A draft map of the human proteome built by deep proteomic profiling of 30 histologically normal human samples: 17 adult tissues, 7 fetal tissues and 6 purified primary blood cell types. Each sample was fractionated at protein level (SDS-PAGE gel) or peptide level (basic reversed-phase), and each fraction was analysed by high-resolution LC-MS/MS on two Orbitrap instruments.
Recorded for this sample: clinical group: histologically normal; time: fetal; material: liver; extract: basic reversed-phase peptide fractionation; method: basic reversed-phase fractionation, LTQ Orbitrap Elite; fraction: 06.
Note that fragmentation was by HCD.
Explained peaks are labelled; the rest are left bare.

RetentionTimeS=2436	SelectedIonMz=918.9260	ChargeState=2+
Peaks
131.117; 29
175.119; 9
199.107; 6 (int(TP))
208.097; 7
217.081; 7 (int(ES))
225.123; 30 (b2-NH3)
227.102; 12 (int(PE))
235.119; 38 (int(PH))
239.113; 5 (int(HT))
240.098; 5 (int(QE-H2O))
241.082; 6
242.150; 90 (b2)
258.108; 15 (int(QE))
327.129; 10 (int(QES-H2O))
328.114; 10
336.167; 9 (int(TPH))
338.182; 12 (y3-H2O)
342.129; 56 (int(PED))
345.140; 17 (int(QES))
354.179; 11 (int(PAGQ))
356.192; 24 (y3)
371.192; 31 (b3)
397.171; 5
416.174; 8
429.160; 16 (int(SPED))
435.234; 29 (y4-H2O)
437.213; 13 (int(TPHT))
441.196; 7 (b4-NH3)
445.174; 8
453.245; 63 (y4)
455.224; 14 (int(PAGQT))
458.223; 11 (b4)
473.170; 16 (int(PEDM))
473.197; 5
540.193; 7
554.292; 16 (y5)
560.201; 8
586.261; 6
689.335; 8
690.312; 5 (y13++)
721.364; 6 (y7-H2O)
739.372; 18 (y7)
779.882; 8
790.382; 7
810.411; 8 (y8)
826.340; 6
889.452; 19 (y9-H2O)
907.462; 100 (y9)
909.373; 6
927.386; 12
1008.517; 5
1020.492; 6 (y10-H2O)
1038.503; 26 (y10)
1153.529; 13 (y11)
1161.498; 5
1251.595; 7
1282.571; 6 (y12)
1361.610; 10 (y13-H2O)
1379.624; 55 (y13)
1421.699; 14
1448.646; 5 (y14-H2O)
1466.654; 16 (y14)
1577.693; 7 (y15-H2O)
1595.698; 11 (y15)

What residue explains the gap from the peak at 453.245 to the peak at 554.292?
The peaks are 101.047 apart, matching threonine (T) with residue mass 101.048.

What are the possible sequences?
1. LQESPEDMPAGQTPHTV | confident, 99%

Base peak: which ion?
m/z 907.462 is identified as y9, representing the last 9 residues (PAGQTPHTV), charge 1+.

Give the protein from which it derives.
DNA replication licensing factor MCM4 (MCM4, P33991), residues 354 to 370.